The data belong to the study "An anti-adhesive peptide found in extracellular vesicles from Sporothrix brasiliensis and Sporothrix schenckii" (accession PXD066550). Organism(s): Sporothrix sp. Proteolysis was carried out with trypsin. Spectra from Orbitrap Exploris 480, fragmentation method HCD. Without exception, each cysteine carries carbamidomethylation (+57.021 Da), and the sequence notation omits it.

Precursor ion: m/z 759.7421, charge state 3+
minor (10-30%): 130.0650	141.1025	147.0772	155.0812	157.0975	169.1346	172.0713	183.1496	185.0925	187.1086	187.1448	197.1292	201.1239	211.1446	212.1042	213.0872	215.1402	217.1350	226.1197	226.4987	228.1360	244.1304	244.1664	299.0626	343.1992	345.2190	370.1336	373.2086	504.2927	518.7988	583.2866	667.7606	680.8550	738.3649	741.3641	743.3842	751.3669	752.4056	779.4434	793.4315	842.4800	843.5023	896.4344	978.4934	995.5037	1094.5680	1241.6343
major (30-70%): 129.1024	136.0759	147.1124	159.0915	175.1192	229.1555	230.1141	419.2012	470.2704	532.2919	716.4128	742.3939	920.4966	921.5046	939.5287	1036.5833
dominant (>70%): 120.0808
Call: WTTLEHAGVVFPPPYQPLPK
Match probability: 90%
Mods: none
Elemental formula: C111H161N25O27
Theoretical neutral mass: 2276.1994 Da
Cleavages seen: 9 of 19
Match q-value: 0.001
Measured neutral mass: 2276.204 Da
Explained peaks: 147.1124 y1 +K, 244.1664 y2 +P, 373.2086 y6 2+, 842.4800 y7 +P, 939.5287 y8 +P, 470.2704 y8 2+, 1036.5833 y9 +P, 518.7988 y9 2+, 896.4344 b8, 995.5037 b9 +V, 1094.5680 b10 +V, 1241.6343 b11 +F, 129.1024 y1-H2O, 228.1360 internal AGV, 583.2866 internal PPPYQ, 120.0808 immonium F, 136.0759 immonium Y, 159.0915 immonium W